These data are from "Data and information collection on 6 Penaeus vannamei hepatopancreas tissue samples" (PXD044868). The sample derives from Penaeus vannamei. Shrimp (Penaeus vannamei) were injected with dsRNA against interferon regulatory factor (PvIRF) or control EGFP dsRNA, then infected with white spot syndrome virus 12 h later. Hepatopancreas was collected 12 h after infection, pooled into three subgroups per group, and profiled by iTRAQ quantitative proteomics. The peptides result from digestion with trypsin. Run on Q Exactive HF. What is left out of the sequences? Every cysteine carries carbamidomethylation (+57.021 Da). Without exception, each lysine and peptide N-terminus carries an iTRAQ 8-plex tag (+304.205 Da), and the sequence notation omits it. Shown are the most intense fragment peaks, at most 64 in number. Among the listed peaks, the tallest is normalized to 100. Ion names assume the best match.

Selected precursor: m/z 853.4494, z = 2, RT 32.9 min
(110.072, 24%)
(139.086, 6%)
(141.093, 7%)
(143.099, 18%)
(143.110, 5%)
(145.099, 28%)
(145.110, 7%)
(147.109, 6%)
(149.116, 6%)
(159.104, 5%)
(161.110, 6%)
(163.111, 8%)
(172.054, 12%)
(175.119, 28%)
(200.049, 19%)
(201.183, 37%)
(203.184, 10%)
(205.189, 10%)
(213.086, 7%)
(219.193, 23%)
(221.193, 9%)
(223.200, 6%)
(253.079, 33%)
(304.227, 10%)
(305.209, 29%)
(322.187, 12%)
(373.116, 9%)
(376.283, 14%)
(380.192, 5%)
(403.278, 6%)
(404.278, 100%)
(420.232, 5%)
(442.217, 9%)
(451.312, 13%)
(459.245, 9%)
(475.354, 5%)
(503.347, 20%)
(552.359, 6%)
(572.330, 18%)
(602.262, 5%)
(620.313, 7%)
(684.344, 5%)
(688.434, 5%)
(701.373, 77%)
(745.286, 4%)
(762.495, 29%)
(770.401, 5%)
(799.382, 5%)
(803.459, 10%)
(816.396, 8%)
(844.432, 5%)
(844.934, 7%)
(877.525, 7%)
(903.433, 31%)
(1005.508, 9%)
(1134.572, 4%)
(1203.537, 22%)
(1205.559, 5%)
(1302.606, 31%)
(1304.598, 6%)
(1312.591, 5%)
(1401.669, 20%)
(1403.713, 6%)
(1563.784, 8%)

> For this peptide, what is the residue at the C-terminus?
R (arginine).

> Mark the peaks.
110.072 H immonium, 175.119 y1, 322.187 y2, 376.283 a1, 380.192 int EIH, 404.278 b1, 442.217 y3-NH3, 459.245 y3, 475.354 a2, 503.347 b2, 572.330 y4, 602.262 y10++, 684.344 y5-NH3, 688.434 b4, 701.373 y5, 799.382 y6-NH3, 803.459 b5, 816.396 y6, 844.432 prec-H2O++, 844.934 prec-NH3++, 903.433 y7, 1005.508 b7, 1134.572 b8, 1203.537 y10, 1302.606 y11

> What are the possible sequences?
VVGQDSN[Deamidated]EIHFR (99%)

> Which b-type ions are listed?
b1, b2, b4, b5, b7 and b8.

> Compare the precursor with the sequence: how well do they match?
Since the calculated m/z is 853.4442, the error works out to +6.1 ppm.